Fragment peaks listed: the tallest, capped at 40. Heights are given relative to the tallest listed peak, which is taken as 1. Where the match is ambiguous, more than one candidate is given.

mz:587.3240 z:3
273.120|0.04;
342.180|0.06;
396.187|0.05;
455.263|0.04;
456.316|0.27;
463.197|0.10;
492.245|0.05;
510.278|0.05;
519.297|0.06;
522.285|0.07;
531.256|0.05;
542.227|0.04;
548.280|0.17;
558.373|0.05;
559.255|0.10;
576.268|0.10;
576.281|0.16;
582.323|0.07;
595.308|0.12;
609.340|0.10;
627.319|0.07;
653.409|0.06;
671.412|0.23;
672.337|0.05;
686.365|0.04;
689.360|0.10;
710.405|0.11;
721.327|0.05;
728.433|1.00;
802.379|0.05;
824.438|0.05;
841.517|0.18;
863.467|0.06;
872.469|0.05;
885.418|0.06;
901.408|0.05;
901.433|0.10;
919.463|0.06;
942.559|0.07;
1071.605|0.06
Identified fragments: 456.316: y4 | 671.412: y6 | 728.433: y7 | 841.517: y8 | 942.559: y9 | 1071.605: y10 | 463.197: b4 | 576.281: b5 | 689.360: b6 | 919.463: b8 | 653.409: y6-H2O | 559.255: b5-NH3 | 672.337: b6-NH3 | 901.433: b8-H2O | 273.120: int(GNT) | 342.180: int(NNI) | 455.263: int(NNIL)
Possible peptides:
#1 YANNILETIGNTPLVK - 99%
Modifications: none
Formula: C79H130N20O25
Calculated mass: 1758.9516 Da
Precursor error: -0.8 ppm
Observed mass: 1758.950 Da

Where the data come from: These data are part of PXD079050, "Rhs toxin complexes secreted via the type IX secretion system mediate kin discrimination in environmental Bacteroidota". Source species: Chryseobacterium nematophagum. Experimental condition: material: culture supernatant (secreted proteins); time: overnight culture; extract: TCA precipitation. The proteins had been digested by trypsin. Analysis was carried out on timsTOF HT.